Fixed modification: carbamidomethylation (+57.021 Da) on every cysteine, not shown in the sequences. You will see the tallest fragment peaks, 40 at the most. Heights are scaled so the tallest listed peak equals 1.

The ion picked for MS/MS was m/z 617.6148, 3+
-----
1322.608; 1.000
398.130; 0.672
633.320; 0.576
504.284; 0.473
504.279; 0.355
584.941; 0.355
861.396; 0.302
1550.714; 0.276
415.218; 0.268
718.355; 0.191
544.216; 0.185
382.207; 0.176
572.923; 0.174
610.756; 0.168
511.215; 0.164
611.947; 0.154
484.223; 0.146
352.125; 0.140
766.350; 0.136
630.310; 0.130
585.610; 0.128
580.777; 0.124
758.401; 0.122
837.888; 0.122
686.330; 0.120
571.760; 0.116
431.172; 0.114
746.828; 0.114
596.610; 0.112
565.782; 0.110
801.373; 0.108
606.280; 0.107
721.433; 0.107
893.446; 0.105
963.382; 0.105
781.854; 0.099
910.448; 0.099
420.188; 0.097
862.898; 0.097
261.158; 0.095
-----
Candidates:
#1 EGNDLYHEM(ox)IESGVNK | 0.99
Chemical formula: C77H119N21O30S
Share of listed intensity explained: 51%
Taxon: Brucella abortus
Order not shown by the fragments: G2-N3, Y6-E8, M9-I10, S12-V14, N15-K16
Ion assignments: 261.16 [y2]; 398.13 [b4-H2O]; 504.28 [y5]; 511.22 [b5-H2O]; 544.22 [b9-H2O 2+]; 571.76 [y10-NH3 2+]; 611.95 [precursor-NH3 3+]; 633.32 [y6]; 718.36 [y12 2+]; 861.40 [y15 2+]; 893.45 [y8]; 1322.61 [y11]; 1550.71 [y13]

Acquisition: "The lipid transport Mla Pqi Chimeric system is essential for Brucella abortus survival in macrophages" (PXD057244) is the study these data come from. Organism(s): Brucella abortus. Conditions of this sample: material: cell lysate; extract: Strep-tag affinity pull-down of MpcA (MagStrep XT beads). Proteolytic enzyme: trypsin. The spectra were recorded on timsTOF Pro.